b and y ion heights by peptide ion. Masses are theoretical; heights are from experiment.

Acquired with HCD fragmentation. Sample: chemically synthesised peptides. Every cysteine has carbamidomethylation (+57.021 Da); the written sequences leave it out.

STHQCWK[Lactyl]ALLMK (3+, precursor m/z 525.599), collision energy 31
pic 147.113 / 47 = y1
pic 189.087 / 7 = b2
pic 278.153 / 52 = y2
pic 326.146 / 15 = b3
pic 388.241 / 7 = y6++
pic 391.237 / 49 = y3
pic 400.661 / 1 = b6++
pic 454.204 / 27 = b4
pic 504.321 / 26 = y4
pic 561.296 / 1 = y8++
pic 575.359 / 100 = y5
pic 649.322 / 1 = b10++
pic 775.475 / 45 = y6
pic 800.314 / 1 = b6
pic 961.554 / 3 = y7
pic 1000.431 / 2 = b7
pic 1297.636 / 1 = b10

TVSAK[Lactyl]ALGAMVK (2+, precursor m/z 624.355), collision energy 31
pic 147.113 / 24 = y1
pic 201.123 / 88 = b2
pic 246.181 / 17 = y2
pic 288.155 / 15 = b3
pic 359.193 / 33 = b4
pic 377.222 / 14 = y3
pic 400.729 / 1 = b8++
pic 436.248 / 1 = b9++
pic 445.262 / 17 = y8++
pic 448.259 / 8 = y4
pic 480.781 / 5 = y9++
pic 505.280 / 41 = y5
pic 524.297 / 6 = y10++
pic 559.309 / 3 = b5
pic 573.831 / 1 = y11++
pic 618.364 / 36 = y6
pic 630.346 / 2 = b6
pic 689.401 / 80 = y7
pic 800.451 / 1 = b8
pic 871.488 / 3 = b9
pic 889.518 / 34 = y8
pic 960.555 / 23 = y9
pic 1002.529 / 1 = b10
pic 1047.587 / 100 = y10
pic 1146.655 / 1 = y11

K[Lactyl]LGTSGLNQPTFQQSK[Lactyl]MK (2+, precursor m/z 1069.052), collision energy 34
pic 147.113 / 7 = y1
pic 278.153 / 8 = y2
pic 314.207 / 19 = b2
pic 371.229 / 17 = b3
pic 478.269 / 15 = y3
pic 565.301 / 20 = y4
pic 693.360 / 9 = y5
pic 821.419 / 16 = y6
pic 968.487 / 15 = y7
pic 1166.587 / 100 = y9
pic 1408.689 / 19 = y11
pic 1578.794 / 10 = y13

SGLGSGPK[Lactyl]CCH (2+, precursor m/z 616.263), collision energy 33
pic 145.061 / 64 = b2
pic 156.077 / 100 = y1
pic 258.145 / 82 = b3
pic 315.166 / 40 = b4
pic 402.198 / 15 = b5
pic 458.713 / 4 = b9++
pic 459.220 / 8 = b6

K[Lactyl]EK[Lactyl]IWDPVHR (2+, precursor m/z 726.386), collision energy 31
pic 175.119 / 37 = y1
pic 330.166 / 27 = b2
pic 405.206 / 1 = y6++
pic 411.246 / 6 = y3
pic 461.748 / 1 = y7++
pic 508.299 / 100 = y4
pic 530.282 / 65 = b3
pic 561.806 / 4 = y8++
pic 623.326 / 16 = y5
pic 643.366 / 16 = b4
pic 809.405 / 45 = y6
pic 829.445 / 3 = b5
pic 922.489 / 31 = y7
pic 944.472 / 2 = b6
pic 1122.605 / 21 = y8
pic 1140.594 / 1 = b8
pic 1251.648 / 5 = y9
pic 1277.652 / 2 = b9

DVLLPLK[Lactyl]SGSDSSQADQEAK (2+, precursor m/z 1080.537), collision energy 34
pic 147.113 / 13 = y1
pic 215.103 / 100 = b2
pic 218.150 / 8 = y2
pic 328.187 / 80 = b3
pic 475.251 / 21 = y4
pic 661.315 / 15 = y6
pic 860.405 / 16 = y16++
pic 876.406 / 16 = y8
pic 963.438 / 19 = y9
pic 1165.497 / 8 = y11
pic 1222.518 / 17 = y12
pic 1309.550 / 43 = y13
pic 1509.666 / 12 = y14
pic 1719.803 / 34 = y16

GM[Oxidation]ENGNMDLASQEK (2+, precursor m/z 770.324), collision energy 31
pic 147.113 / 74 = y1
pic 205.064 / 99 = b2
pic 276.155 / 56 = y2
pic 334.107 / 22 = b3
pic 404.214 / 11 = y3
pic 448.150 / 12 = b4
pic 491.246 / 100 = y4
pic 518.242 / 30 = y9++
pic 562.283 / 69 = y5
pic 675.367 / 12 = y6
pic 790.394 / 60 = y7
pic 921.435 / 43 = y8
pic 1035.478 / 18 = y9
pic 1092.499 / 36 = y10
pic 1206.542 / 36 = y11
pic 1264.493 / 7 = b12
pic 1335.584 / 8 = y12

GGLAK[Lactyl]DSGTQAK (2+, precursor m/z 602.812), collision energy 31
pic 147.113 / 100 = y1
pic 218.150 / 16 = y2
pic 228.134 / 71 = b3
pic 299.171 / 37 = b4
pic 346.208 / 5 = y3
pic 430.211 / 4 = b9++
pic 453.730 / 13 = y8++
pic 489.249 / 16 = y9++
pic 499.287 / 18 = b5
pic 504.278 / 38 = y5
pic 545.791 / 3 = y10++
pic 591.310 / 50 = y6
pic 614.314 / 10 = b6
pic 706.337 / 88 = y7
pic 906.453 / 72 = y8
pic 977.490 / 38 = y9